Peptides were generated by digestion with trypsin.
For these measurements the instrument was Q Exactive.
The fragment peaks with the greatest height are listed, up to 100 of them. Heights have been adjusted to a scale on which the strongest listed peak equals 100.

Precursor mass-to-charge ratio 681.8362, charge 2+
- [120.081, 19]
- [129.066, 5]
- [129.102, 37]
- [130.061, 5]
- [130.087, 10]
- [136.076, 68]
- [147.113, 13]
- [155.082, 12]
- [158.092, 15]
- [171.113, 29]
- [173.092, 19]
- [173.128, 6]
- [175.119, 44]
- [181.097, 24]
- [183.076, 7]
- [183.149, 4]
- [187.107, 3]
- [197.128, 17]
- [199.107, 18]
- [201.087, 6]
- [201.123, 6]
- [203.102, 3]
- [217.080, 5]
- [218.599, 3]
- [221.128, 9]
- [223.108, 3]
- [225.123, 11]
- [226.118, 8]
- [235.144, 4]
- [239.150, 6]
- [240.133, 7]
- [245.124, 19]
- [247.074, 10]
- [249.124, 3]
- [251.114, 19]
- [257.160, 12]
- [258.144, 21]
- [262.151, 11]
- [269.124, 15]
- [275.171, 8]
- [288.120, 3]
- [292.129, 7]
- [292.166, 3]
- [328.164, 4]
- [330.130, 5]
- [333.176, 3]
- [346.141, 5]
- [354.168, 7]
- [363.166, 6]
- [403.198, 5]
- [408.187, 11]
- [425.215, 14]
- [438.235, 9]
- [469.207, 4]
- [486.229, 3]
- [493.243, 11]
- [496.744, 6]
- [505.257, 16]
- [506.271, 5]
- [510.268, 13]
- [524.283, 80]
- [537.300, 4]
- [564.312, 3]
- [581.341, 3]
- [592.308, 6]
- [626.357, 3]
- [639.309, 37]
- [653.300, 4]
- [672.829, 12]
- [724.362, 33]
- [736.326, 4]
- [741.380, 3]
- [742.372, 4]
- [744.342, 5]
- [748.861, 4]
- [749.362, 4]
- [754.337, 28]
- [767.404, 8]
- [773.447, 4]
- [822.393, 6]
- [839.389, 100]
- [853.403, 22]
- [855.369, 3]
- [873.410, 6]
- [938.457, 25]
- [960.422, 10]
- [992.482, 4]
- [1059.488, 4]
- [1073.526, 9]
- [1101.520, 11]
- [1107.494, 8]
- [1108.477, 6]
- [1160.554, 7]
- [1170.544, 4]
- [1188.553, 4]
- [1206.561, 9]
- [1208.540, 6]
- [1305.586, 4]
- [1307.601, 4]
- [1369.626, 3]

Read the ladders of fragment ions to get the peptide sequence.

Neutral precursor mass: 1361.658 Da, from m/z 681.8362 at charge 2+.

Take water plus a proton (19.018) as the start and read the y series from the C-terminus:
y1 175.119: +156.101 = R
y2 262.151: +87.032 = S
y3 425.215: +163.064 = Y
y4 524.283: +99.068 = V
y5 639.309: +115.026 = D
y6 754.337: +115.028 = D
y7 853.403: +99.066 = V
Last y ion to MH+: 509.26 = a gap, not read here

b ladder (N-terminus first), start = proton (1.007):
b ion 225.123: +224.116 = a gap, not read here
b ion 354.168: +129.045 = E
b ion 510.268: +156.100 = R
b ion 724.362: +214.094 = a gap consistent with D + V
b ion 839.389: +115.027 = D
b ion 938.457: +99.068 = V
b ion 1101.520: +163.063 = Y
b ion 1188.553: +87.033 = S
What is left from the last b ion to MH+ less water: 156.10 = R

Result: <224.116>ERVDDVYSR, incomplete where a mass is shown.

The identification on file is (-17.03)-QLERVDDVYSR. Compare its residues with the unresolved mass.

224.116 Da is (-17.03)-QL, whose residues add up to 224.116.
Calculated mass 1361.658 Da; observed 1361.658 Da.

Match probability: 0.99
Assigned peaks: 136.076 [imm. Y] | 158.092 [y1-NH3] | 175.119 [y1] | 197.128 [a2] | 225.123 [b2] | 245.124 [y2-NH3] | 262.151 [y2] | 330.130 [internal-VDD] | 354.168 [b3] | 408.187 [y3-NH3] | 425.215 [y3] | 486.229 [internal-RVDD] | 493.243 [b4-NH3] | 496.744 [y8-NH3++] | 505.257 [y8++] | 506.271 [y4-H2O] | 510.268 [b4] | 524.283 [y4] | 592.308 [b5-NH3] | 639.309 [y5] | 672.829 [prec-H2O++] | 724.362 [b6] | 736.326 [y6-H2O] | 754.337 [y6] | 839.389 [b7] | 853.403 [y7] | 938.457 [b8] | 992.482 [y8-NH3] | 1073.526 [a9] | 1101.520 [b9] | 1160.554 [a10] | 1170.544 [b10-H2O] | 1188.553 [b10]